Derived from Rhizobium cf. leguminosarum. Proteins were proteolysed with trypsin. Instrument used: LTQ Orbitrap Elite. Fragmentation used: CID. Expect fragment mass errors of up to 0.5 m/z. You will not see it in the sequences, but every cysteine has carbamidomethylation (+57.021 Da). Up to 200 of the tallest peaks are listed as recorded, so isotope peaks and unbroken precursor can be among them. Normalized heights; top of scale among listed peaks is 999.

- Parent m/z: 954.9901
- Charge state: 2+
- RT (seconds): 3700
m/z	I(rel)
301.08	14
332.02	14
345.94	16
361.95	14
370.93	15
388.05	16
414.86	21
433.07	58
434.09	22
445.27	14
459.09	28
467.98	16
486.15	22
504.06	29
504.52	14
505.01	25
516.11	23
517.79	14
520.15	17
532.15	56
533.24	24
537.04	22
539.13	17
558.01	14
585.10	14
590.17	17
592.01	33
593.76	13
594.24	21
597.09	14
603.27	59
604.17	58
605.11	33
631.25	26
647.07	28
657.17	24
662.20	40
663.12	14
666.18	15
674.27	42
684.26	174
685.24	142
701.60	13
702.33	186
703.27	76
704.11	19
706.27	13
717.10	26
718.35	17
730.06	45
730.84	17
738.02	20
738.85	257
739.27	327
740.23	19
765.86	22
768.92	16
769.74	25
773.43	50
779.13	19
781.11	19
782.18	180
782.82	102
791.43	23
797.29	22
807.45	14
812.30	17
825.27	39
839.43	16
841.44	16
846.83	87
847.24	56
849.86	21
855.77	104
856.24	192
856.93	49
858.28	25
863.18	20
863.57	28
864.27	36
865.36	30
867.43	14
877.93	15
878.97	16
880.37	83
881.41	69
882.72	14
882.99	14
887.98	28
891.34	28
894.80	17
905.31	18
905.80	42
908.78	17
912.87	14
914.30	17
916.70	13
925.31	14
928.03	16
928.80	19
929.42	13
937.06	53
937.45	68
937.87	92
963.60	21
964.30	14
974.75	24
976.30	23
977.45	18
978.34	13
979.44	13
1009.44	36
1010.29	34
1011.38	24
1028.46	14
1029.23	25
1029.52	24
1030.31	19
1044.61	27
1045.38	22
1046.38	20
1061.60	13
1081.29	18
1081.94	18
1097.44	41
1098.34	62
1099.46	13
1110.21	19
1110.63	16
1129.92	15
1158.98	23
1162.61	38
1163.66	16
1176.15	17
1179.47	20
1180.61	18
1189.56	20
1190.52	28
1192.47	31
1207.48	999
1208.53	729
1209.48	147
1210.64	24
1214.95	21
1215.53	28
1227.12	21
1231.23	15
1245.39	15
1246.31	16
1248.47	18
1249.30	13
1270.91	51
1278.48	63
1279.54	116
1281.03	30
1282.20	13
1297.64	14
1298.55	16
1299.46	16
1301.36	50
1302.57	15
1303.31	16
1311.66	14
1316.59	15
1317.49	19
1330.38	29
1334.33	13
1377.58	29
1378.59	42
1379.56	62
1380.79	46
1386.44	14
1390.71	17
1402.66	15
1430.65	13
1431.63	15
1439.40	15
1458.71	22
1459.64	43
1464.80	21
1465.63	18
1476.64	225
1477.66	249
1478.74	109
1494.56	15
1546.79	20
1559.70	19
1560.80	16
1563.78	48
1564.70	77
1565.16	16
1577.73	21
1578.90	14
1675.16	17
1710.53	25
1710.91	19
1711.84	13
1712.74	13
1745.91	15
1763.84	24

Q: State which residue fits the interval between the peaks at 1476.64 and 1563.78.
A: Gap: 87.14 | Match: serine (S) | Residue mass: 87.03

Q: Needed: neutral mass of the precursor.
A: Taking the proton mass 1.00728 off the m/z and then multiplying by 2 gives 1907.966 Da.

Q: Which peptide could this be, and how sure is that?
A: VVFSPTAPTEYNASLNAK - secure

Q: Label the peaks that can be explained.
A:
| m/z | ion |
|---|---|
| 1207.48 | y11 |
| 1208.53 | y11 13C |
| 739.27 | y14 2+ |
| 1477.66 | y14 13C |
| 1476.64 | y14 |
| 856.24 | y16 2+ |
| 702.33 | b7 |
| 782.18 | y15 2+ |
| 684.26 | b7-H2O |
| 846.83 | y16-H2O 2+ |
| 880.37 | y8 |
| 703.27 | b7 13C |
| 1379.56 | y13 |
| 433.07 | b4 |
| 532.15 | y5 |
| 1563.78 | y15 |
| 1459.64 | y14-NH3 |
| 674.27 | a7 |
| 1009.44 | y9 |
| 1192.47 | b11 |
| 1377.58 | b13 |
| 1190.52 | y11-NH3 |
| 631.25 | b6 |
| 533.24 | y5 13C |
| 1029.52 | b10 |
| 1458.71 | y14-H2O |
| 434.09 | b4 13C |
| 1577.73 | b15 |
| 1189.56 | y11-H2O |
| 1578.90 | b15 13C |